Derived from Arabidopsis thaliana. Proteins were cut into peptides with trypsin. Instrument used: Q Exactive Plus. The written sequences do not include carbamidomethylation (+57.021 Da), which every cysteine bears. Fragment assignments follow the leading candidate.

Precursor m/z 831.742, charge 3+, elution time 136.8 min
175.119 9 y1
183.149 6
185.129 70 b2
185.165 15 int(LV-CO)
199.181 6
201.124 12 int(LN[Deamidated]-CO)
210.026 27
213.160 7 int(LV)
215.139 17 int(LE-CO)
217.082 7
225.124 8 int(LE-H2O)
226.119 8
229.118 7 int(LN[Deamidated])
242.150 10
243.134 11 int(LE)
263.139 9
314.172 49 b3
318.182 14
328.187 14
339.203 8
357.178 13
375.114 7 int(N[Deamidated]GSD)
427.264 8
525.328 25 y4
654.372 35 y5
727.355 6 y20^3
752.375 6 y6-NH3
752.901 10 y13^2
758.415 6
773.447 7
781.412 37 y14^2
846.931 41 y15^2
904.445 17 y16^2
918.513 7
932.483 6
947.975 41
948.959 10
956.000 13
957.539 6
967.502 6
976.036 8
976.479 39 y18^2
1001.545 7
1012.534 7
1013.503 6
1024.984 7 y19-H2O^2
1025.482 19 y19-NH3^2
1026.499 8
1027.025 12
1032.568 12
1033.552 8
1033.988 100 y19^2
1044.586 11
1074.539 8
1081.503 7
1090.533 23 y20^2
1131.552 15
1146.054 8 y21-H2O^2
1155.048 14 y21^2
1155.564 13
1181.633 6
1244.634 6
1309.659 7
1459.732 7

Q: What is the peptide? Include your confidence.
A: ALELN[Deamidated]GSDMGGGFYLVVDEPRPR
Confidence: secure